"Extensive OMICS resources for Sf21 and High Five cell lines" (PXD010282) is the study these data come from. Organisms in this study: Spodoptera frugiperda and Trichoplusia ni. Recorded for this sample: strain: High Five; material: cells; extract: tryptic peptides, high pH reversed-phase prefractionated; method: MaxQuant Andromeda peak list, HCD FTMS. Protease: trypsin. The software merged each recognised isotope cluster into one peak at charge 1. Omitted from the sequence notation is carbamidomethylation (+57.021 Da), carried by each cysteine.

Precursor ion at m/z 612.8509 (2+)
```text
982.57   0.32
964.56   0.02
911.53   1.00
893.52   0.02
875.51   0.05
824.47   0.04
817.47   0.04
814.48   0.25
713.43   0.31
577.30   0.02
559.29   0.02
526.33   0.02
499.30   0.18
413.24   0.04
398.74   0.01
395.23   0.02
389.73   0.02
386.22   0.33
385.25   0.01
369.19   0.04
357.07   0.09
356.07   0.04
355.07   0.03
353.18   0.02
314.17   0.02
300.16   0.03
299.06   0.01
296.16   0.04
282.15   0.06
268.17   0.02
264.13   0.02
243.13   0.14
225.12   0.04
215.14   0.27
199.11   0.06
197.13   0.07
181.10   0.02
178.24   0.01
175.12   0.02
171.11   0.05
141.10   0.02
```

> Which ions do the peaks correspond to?
911.53 = y8; 386.22 = y3; 982.57 = y9; 713.43 = y6; 215.14 = a2; 814.48 = y7; 499.30 = y4; 243.13 = b2; 282.15 = internal PTT-18; 199.11 = internal PT; 171.11 = internal PT-28; 413.24 = internal PTTL; 296.16 = b3-18; 369.19 = y3-17; 225.12 = b2-18; 300.16 = internal PTT; 314.17 = b3; 893.52 = y8-18; 526.33 = internal PTTLI; 175.12 = y1; 964.56 = y9-18; 181.10 = internal PT-18; 398.74 = y7-18^2+

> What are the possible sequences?
EIAPTTLIPNR
Conf.: 99%

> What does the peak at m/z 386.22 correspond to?
Ion: y3. m/z: 386.22. Corresponds to the last 3 residues (PNR), charge 1+.

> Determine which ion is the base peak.
The peak at m/z 911.53 comes from y8, that is, the last 8 residues (PTTLIPNR), charge 1+.

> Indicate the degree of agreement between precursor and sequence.
The mass error is -0.1 ppm, as the calculated m/z is 612.8510.

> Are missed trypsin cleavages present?
No, none.